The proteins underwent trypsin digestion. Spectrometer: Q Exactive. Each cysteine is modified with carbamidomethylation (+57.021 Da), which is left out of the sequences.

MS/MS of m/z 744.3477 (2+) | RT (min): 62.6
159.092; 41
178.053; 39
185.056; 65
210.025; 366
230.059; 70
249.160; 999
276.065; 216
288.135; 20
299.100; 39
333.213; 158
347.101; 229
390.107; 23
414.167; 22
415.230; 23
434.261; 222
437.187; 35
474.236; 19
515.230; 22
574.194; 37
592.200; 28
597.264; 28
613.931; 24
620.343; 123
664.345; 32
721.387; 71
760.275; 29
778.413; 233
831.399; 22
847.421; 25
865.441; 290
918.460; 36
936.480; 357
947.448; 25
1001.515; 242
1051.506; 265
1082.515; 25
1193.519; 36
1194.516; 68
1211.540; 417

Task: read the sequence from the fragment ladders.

The precursor at m/z 744.3477, charge 2+, has a neutral mass of 1486.681 Da.

From a start of water plus a proton (19.018), the y ions read from the C-terminal end:
y ion 333.213: +314.195 = a gap (residues unknown)
y ion 434.261: +101.048 = T
y ion 620.343: +186.082 = W
y ion 721.387: +101.044 = T
y ion 778.413: +57.026 = G
y ion 865.441: +87.028 = S
y ion 936.480: +71.039 = A
y ion 1051.506: +115.026 = D
y ion 1211.540: +160.034 = C(+57.02)
Last y -> MH+ (whole peptide): 276.15 = perhaps L/I + Y (order unknown)

So far the sequence reads <gap 276.15>CDASGTWT<gap 314.195>, with masses in place of the unread parts.

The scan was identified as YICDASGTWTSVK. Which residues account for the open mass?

Gap 276.15 -> YI (276.147)
Gap 314.195 -> SVK (314.195)
Its calculated mass is 1486.676 Da, and the precursor gives 1486.681.

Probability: 0.99
Peaks accounted for: a2 = 249.160 | y11 = 1211.540 | y9 = 936.480 | y8 = 865.441 | y10 = 1051.506 | y7 = 778.413 | int CDA = 347.101 | y4 = 434.261 | int CD = 276.065 | y3 = 333.213 | y5 = 620.343 | y6 = 721.387 | y11-17 = 1194.516 | imm. W = 159.092 | y9-18 = 918.460 | y11-18 = 1193.519 | b3 = 437.187 | y11-18(2+) = 597.264 | int TW = 288.135 | int WTSV = 474.236